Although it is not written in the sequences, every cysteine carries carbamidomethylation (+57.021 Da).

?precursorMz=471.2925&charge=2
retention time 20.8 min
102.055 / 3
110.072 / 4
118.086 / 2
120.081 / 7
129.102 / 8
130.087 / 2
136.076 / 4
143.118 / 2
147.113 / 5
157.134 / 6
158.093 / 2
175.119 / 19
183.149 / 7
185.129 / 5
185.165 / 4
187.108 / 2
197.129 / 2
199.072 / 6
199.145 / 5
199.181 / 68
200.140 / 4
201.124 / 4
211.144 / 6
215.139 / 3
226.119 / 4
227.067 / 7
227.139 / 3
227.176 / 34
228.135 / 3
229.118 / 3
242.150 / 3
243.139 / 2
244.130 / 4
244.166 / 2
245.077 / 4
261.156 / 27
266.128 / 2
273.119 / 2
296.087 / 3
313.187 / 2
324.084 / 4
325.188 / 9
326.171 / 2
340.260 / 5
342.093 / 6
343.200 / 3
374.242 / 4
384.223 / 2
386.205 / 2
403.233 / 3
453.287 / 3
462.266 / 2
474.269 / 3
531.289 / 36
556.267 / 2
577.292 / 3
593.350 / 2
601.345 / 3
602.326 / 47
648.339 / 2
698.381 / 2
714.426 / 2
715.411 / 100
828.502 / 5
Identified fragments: 175.119 = y1 +R, 403.233 = y3 +LD, 474.269 = y4 +A, 531.289 = y5 +G, 602.326 = y6 +A, 715.411 = y7 +L, 828.502 = y8 +I, 227.176 = b2 +LI, 340.260 = b3 +L, 158.093 = y1-17, 273.119 = y2-17, 386.205 = y3-17, 698.381 = y7-17, 199.181 = a2, 157.134 = LA-28 internal, 185.129 = LA internal, 201.124 = LD-28 internal, 229.118 = LD internal, 242.150 = LAG internal, 313.187 = LAGA internal
Candidates, best first:
1. LILAGALDR - almost certain, 99%
Error: -0.1 ppm; Share of listed intensity explained: 66%; Protein match: DNA polymerase III subunit alpha (dnaE, P52022); Protein positions: 882-890

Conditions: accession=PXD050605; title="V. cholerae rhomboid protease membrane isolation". The sample under study is from Vibrio cholerae O1 biovar El Tor str. N16961. Experimental condition: strain: N16961; material: membrane fraction; fraction: gel band 10. Cleavage enzyme: trypsin. Instrument used: Orbitrap Fusion Lumos.